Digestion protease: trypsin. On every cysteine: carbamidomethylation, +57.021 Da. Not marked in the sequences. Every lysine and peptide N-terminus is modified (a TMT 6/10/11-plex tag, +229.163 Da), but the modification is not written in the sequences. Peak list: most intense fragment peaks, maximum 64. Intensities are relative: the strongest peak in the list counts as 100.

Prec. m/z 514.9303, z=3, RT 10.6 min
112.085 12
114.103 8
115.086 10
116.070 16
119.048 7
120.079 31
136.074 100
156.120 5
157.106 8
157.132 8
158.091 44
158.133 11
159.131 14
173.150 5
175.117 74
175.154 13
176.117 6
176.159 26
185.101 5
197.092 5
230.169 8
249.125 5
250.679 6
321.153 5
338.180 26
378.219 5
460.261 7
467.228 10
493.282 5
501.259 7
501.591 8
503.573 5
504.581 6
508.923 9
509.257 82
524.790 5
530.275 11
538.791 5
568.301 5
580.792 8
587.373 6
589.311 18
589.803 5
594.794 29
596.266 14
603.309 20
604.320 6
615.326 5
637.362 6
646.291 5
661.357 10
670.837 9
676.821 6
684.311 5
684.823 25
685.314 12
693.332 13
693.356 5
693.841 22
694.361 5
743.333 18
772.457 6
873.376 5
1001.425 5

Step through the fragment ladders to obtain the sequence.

The uncharged mass of the precursor at m/z 514.9303 (3+) is 1541.769 Da.

Beginning at water plus a proton (19.018), read the y ions from the C-terminus:
y1 175.117: +156.099 = R
y2 338.180: +163.063 = Y
y3 467.228: +129.048 = E
y4 596.266: +129.038 = E
y5 743.333: +147.067 = F
y7 1001.425: +258.092 = maybe E + E
The gap from the last y ion to the whole peptide (MH+) is 541.35, which corresponds to maybe R + R, after taking off the terminal +229.16

So far the sequence reads (541.35 Da)(258.092 Da)FEEYR, with masses in place of the unread parts.

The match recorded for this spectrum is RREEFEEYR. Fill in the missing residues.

541.35 Da is (+229.16)-RR, whose residues add up to 541.365.
258.092 Da is EE, whose residues add up to 258.085.
Peptide mass: 1541.779 Da (calculated).

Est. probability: 0.98
Interpreted peaks: {"112.085": "Imm-R-NH3", "120.079": "Imm-F", "136.074": "Imm-Y", "158.091": "y1-NH3+", "175.117": "y1+", "230.169": "cleaved tag", "321.153": "y2-NH3+", "338.180": "y2+", "467.228": "y3+", "508.923": "precursor-H2O+++", "509.257": "precursor-NH3+++", "530.275": "b6-NH3++", "538.791": "b6++", "594.794": "b7-NH3++", "596.266": "y4+", "603.309": "b7++", "743.333": "y5+", "1001.425": "y7+"}